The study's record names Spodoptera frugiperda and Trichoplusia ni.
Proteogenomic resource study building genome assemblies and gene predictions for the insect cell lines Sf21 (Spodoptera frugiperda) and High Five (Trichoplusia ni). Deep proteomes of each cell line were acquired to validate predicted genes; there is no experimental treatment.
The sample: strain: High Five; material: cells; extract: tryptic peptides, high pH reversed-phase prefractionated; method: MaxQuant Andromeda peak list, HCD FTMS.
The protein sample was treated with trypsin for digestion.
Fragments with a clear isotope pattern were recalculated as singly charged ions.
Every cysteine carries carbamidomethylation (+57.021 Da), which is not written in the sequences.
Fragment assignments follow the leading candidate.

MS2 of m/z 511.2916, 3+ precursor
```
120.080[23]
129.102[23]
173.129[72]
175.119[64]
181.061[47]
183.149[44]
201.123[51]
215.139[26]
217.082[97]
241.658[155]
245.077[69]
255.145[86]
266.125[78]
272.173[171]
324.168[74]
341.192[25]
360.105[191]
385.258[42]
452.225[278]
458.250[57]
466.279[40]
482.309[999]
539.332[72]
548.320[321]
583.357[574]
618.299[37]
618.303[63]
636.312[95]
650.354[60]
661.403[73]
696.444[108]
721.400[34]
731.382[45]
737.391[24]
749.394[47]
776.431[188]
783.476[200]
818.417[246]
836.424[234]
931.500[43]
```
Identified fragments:
- internal SI-CO, 173.129
- y1, 175.119
- internal SI, 201.123
- internal IT, 215.139
- y4(2+), 241.658
- y2-NH3, 255.145
- internal HQ, 266.125
- y2, 272.173
- b3, 324.168
- y3, 385.258
- b4, 452.225
- y4, 482.309
- y5, 583.357
- b6-H2O, 618.299
- b6, 636.312
- y6, 696.444
- a7, 721.400
- b7-H2O, 731.382
- b7, 749.394
- y7, 783.476
- b8-H2O, 818.417
- b8, 836.424
- b9-H2O, 931.500
Peptide matches:
#1 SVHQPSISITPLPR - very high, 99%
Mods: none; Monoisotopic mass: 1530.8518 Da; Error: +0.7 ppm; Explained intensity: 73%; Observed mass: 1530.853 Da